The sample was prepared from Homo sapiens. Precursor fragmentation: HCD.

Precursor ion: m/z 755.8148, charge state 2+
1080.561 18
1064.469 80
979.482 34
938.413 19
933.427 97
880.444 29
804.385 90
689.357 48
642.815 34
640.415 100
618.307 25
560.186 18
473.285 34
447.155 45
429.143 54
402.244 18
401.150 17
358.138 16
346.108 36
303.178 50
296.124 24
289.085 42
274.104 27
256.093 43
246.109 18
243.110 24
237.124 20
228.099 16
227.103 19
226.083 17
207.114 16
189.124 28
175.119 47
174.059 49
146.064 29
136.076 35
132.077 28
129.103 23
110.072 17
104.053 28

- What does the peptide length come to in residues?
  A total of 13 residues.

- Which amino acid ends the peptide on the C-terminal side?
  R = arginine.

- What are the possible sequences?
    [Acetyl]-MDGTMEDSEAVQR [99%]

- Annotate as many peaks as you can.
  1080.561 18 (unknown)
1064.469 80 (y9)
979.482 34 (unknown)
938.413 19 (unknown)
933.427 97 (y8)
880.444 29 (unknown)
804.385 90 (y7)
689.357 48 (y6)
642.815 34 (unknown)
640.415 100 (unknown)
618.307 25 (unknown)
560.186 18 (b5-H2O)
473.285 34 (y4)
447.155 45 (b4)
429.143 54 (b4-H2O)
402.244 18 (y3)
401.150 17 (unknown)
358.138 16 (unknown)
346.108 36 (b3)
303.178 50 (y2)
296.124 24 (unknown)
289.085 42 (b2)
274.104 27 (int. DGT)
256.093 43 (int. DGT-H2O)
246.109 18 (unknown)
243.110 24 (unknown)
237.124 20 (unknown)
228.099 16 (unknown)
227.103 19 (unknown)
226.083 17 (unknown)
207.114 16 (unknown)
189.124 28 (unknown)
175.119 47 (y1)
174.059 49 (b1)
146.064 29 (a1)
136.076 35 (unknown)
132.077 28 (unknown)
129.103 23 (unknown)
110.072 17 (unknown)
104.053 28 (imm(M))

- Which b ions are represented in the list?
  b1, b2, b3 and b4.

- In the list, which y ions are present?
  y1, y2, y3, y4, y6, y7, y8 and y9.

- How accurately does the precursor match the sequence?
  The computed m/z is 755.8111; the error is therefore +5.0 ppm.

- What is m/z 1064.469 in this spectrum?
  You are looking at y9 at m/z 1064.469, which corresponds to the last 9 residues (MEDSEAVQR), charge 1+.